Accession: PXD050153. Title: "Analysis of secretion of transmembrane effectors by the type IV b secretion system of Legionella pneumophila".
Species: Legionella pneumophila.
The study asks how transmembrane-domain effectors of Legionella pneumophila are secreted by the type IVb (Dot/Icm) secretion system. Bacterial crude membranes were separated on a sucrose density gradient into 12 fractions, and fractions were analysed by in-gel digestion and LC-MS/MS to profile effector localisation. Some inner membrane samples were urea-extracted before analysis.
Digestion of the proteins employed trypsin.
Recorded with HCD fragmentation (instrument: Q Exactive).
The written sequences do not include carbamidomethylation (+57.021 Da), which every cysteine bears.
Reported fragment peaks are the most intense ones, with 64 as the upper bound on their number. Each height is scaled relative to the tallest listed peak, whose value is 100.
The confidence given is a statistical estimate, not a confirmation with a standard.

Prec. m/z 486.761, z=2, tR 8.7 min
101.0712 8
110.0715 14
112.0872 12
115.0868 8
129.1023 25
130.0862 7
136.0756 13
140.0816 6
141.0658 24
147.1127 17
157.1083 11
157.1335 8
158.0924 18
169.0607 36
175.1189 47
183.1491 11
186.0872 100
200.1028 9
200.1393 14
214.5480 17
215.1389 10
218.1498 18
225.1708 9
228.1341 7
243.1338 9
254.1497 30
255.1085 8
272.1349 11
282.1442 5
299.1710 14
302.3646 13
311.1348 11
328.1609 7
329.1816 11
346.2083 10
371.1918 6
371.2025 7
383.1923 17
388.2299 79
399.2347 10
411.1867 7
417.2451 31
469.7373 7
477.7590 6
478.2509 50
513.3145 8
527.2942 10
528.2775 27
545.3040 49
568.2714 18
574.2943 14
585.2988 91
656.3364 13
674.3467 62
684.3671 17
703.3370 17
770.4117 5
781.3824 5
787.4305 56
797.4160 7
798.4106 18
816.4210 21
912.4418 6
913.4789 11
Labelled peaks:
101.0712 → immonium Q
129.1023 → y(1)-H2O
130.0862 → y(1)-NH3
147.1127 → y(1)
158.0924 → a(2)
169.0607 → b(2)-NH3
186.0872 → b(2)
200.1028 → int(QA)
200.1393 → y(2)-H2O
215.1389 → int(LQ(+0.98)-CO)
218.1498 → y(2)
228.1341 → int(NL)
243.1338 → int(LQ(+0.98))
282.1442 → b(3)-NH3
299.1710 → b(3)
328.1609 → int(QAQ)
329.1816 → y(3)-NH3
346.2083 → y(3)
371.1918 → int(LQ(+0.98)Q)
399.2347 → y(4)-H2O
411.1867 → b(4)-NH3
417.2451 → y(4)
528.2775 → y(5)-NH3
545.3040 → y(5)
674.3467 → y(6)
787.4305 → y(7)
Best hit: ANLQ(+0.98)QAQAK
Match confidence: 0.99
Alternatives: nothing close
PTMs: deamidation on Q4; Elemental formula: C40H69N13O15; Monoisotopic mass: 971.5036 Da; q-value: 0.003; Neutral mass: 971.507 Da; Order not fixed by the main ion series: A1-N2